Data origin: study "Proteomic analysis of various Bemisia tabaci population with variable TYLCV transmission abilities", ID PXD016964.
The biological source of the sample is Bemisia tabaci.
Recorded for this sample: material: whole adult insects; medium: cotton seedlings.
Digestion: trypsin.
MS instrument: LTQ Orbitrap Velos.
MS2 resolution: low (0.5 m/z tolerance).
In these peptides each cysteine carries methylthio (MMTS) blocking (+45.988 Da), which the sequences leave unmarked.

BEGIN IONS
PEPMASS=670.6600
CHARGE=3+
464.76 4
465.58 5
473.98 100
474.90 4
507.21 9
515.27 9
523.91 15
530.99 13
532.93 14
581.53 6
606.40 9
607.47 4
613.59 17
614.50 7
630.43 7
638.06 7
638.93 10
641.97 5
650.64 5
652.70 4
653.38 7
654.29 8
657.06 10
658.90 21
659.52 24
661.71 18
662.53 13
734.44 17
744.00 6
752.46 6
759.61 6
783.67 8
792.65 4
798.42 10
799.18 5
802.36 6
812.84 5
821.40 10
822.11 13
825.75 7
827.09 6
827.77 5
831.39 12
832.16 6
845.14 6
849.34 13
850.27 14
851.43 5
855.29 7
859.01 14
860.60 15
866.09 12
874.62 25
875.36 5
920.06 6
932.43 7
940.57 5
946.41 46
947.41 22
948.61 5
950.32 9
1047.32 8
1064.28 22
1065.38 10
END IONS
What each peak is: 473.98 y_8^2 | 946.41 y_8 | 874.62 y_15^2 | 1064.28 b_9 | 947.41 y_8+i | 734.44 y_6 | 523.91 b_9-H2O^2 | 859.01 b_15^2 | 532.93 b_9^2 | 849.34 y_7 or b_7 | 530.99 y_9^2 | 638.93 b_11^2 | 1065.38 b_9+i | 507.21 y_4 | 606.40 y_5 | 950.32 b_8 | 752.46 b_13^2 | 607.47 y_5+i
Putative peptide: LCSKLEETNPDQVNVFK (confidence 0.99)
Calculated mass: 2008.9598 Da | Precursor mass error: -0.8 ppm | Backbone bonds with an ion: 7 of 16 | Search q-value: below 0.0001 | Protein: Translationally-controlled tumor protein homolog (BEMITA_LOCUS11812, A0A9P0F8A6) | Location: 97-113 | Species: Bemisia tabaci | Measured neutral mass: 2008.958 Da | Order taken from the database: L1-C2, S3-T8, P10-D11, N14-V15, F16-K17